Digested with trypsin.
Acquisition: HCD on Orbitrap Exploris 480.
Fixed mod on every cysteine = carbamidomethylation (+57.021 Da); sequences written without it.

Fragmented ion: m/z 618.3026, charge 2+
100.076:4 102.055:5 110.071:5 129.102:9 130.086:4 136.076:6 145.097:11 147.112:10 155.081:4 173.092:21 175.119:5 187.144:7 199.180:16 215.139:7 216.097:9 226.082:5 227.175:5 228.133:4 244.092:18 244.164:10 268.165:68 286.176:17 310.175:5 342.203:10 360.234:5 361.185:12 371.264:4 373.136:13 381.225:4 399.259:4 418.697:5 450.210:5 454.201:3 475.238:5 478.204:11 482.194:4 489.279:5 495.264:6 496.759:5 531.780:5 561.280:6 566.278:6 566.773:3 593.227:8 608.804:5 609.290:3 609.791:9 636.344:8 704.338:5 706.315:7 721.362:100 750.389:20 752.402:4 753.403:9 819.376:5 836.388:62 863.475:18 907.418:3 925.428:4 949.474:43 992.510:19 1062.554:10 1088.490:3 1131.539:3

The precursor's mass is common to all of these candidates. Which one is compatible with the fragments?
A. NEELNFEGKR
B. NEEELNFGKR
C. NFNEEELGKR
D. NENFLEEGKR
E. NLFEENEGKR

The answer is A. The number of matched b and y ions is 11 for A, 8 for B, 3 for C, 7 for D and 5 for E.

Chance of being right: 99%
What each peak is: 102.055 (Imm-E), 175.119 (y1), 216.097 (a2), 226.082 (b2-H2O), 244.092 (b2), 360.234 (y3), 373.136 (b3), 489.279 (y4), 496.759 (y8++), 561.280 (y9++), 609.290 (precursor-H2O++), 609.791 (precursor-NH3++), 636.344 (y5), 750.389 (y6), 863.475 (y7), 992.510 (y8)
Probable co-eluting peptide: ATIIDPENHPK (2+, m/z 617.82): 147.112 (y1), 173.092 (b2), 244.164 (y2), 286.176 (b3), 381.225 (y3), 399.259 (b4), 495.264 (y4), 721.362 (y6), 836.388 (y7), 949.474 (y8), 1062.554 (y9)